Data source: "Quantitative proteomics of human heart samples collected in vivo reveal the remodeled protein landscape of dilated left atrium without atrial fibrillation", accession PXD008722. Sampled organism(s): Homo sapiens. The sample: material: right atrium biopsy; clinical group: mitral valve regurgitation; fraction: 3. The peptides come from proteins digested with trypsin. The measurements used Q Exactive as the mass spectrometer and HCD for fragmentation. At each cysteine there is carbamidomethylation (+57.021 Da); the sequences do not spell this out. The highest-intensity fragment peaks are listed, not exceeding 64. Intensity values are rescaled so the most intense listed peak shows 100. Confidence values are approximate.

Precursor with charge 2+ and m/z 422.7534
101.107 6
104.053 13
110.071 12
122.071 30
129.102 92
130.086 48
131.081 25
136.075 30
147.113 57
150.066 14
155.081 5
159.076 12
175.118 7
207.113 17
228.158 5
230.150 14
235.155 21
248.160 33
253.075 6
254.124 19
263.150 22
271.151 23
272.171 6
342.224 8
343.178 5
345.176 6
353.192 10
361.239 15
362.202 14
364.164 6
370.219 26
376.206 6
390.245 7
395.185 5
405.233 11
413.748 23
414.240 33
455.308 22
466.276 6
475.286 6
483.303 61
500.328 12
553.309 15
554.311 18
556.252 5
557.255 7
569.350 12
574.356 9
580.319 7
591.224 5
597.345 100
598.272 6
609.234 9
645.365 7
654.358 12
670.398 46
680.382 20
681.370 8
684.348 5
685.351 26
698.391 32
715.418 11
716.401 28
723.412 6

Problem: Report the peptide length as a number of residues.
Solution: It has 7 residues.

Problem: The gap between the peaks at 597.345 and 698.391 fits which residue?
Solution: The gap comes to 101.046. The residue that fits is threonine (T), residue mass 101.048.

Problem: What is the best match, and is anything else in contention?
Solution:
* NRVINTK: 99%

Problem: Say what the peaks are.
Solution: 101.107 Imm-K; 129.102 y1-H2O; 130.086 y1-NH3; 147.113 y1; 230.150 y2-H2O; 248.160 y2; 254.124 b2-NH3; 271.151 b2; 342.224 a3; 345.176 y3-NH3; 353.192 b3-NH3; 362.202 y3; 370.219 b3; 413.748 prec-H2O^2+; 414.240 prec-NH3^2+; 455.308 a4; 466.276 b4-NH3; 475.286 y4; 483.303 b4; 569.350 a5; 574.356 y5; 580.319 b5-NH3; 597.345 b5; 670.398 a6; 680.382 b6-H2O; 681.370 b6-NH3; 698.391 b6

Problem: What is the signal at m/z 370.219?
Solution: Identity of m/z 370.219: b3 - the first 3 residues (NRV), charge 1+.